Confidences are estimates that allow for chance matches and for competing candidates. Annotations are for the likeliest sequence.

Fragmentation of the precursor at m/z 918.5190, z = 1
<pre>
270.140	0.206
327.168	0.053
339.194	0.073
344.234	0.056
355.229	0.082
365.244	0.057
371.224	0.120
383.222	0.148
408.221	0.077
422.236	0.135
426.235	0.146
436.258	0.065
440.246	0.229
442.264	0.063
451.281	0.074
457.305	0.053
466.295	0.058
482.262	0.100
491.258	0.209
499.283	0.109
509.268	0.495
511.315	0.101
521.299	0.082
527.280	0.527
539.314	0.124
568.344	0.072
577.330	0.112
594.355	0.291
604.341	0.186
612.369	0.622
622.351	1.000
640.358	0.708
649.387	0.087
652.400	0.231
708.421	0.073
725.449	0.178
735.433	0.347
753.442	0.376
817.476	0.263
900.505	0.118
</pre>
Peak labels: 622.351 (b(7)-H2O+), 640.358 (b(7)+), 612.369 (a(7)+), 527.280 (b(6)+), 509.268 (b(6)-H2O+), 753.442 (b(8)+), 735.433 (b(8)-H2O+), 817.476 (y(8)+), 440.246 (b(5)+), 270.140 (b(3)+), 725.449 (a(8)+), 383.222 (b(4)+), 426.235 (internal PALGS), 422.236 (b(5)-H2O+), 539.314 (internal PALGSL), 371.224 (internal LGSL), 900.505 (p-H2O+), 499.283 (a(6)+), 649.387 (y(6)+), 355.229 (a(4)+), 339.194 (internal PALG)
Ranked matches:
1. TPALGSLLF, probability 99%
Formula: C44H71N9O12
Calculated monoisotopic mass: 917.5222 Da
Error: -11.4 ppm
Matched intensity: 75%
Bonds covered: 7 of 8
Organism: Homo sapiens
Stretches of unproven order: P2-A3

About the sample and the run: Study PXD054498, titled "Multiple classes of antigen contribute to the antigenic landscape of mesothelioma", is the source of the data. Taxonomy: Homo sapiens. Sample conditions: material: pleural effusion cells; clinical group: epithelioid malignant pleural mesothelioma; extract: HLA class I peptides (W6/32 immunoprecipitation). The peptides went into the measurement without being digested by a protease. These spectra were measured on Bruker Daltonics timsTOF series.